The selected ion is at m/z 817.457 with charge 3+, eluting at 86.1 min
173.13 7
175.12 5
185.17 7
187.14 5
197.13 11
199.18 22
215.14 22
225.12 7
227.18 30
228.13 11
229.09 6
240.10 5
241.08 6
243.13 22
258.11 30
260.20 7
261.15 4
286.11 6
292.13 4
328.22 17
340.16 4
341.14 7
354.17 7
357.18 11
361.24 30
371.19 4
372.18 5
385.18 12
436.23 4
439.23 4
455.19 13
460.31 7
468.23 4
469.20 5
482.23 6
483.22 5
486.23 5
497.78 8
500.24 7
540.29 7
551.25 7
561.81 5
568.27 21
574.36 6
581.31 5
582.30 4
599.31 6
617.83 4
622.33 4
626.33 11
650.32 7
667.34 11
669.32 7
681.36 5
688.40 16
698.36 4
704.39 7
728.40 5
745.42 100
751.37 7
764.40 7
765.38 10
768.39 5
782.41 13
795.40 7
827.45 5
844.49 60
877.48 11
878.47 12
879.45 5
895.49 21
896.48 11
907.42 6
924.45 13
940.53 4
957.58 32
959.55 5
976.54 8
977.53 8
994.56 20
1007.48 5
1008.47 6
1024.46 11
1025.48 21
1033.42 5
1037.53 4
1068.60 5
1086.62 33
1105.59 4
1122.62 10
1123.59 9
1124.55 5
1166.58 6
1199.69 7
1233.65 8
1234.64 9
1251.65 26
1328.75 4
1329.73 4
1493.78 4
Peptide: LLTPENNIVQEIEIVGNNVTLK
Conf.: 99%
Chemical formula: C108H184N28O36
Theoretical neutral mass: 2449.3428 Da
Share of listed intensity explained: 73%
From protein: Uncharacterized protein (DPMN_194090, A0A9D3Y3I4)
Taxon: Dreissena polymorpha
Precursor neutral mass: 2449.349 Da
Order taken from the database: P4-N7, L21-K22
Labelled peaks: 260.20 (y2+), 361.24 (y3+), 460.31 (y4+), 574.36 (y5+), 688.40 (y6+), 745.42 (y7+), 844.49 (y8+), 957.58 (y9+), 1086.62 (y10+), 1199.69 (y11+), 1328.75 (y12+), 227.18 (b2+), 328.22 (b3+), 782.41 (b7+), 895.49 (b8+), 994.56 (b9+), 1122.62 (b10+), 1251.65 (b11+), 1493.78 (b13+), 728.40 (y7-NH3+), 827.45 (y8-NH3+), 940.53 (y9-NH3+), 1068.60 (y10-H2O+), 764.40 (b7-H2O+), 765.38 (b7-NH3+), 877.48 (b8-H2O+), 878.47 (b8-NH3+), 976.54 (b9-H2O+), 977.53 (b9-NH3+), 1105.59 (b10-NH3+), 1233.65 (b11-H2O+), 1234.64 (b11-NH3+), 199.18 (a2+), 187.14 (internal LT-CO), 197.13 (internal LT-H2O), 215.14 (internal LT), 225.12 (internal EI-H2O), 228.13 (internal NI), 229.09 (internal NN), 240.10 (internal QE-H2O), 243.13 (internal EI), 258.11 (internal QE), 286.11 (internal GNN), 341.14 (internal PEN), 354.17 (internal EIE-H2O), 357.18 (internal VQE), 371.19 (internal QEI), 372.18 (internal EIE), 385.18 (internal VGNN), 455.19 (internal PENN), 500.24 (internal QEIE), 568.27 (internal PENNI), 667.34 (internal PENNIV)
Probable co-eluting peptide: EADELFAAGEYQVGTDESVFNR [z=3] - 175.12 (y1+), 436.23 (y3+), 622.33 (y5+), 751.37 (y6+), 1024.46 (y9+)

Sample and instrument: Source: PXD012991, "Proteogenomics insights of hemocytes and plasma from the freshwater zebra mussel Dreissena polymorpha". This sample is of Dreissena polymorpha origin. Cleavage enzyme: trypsin. MS instrument: Q Exactive.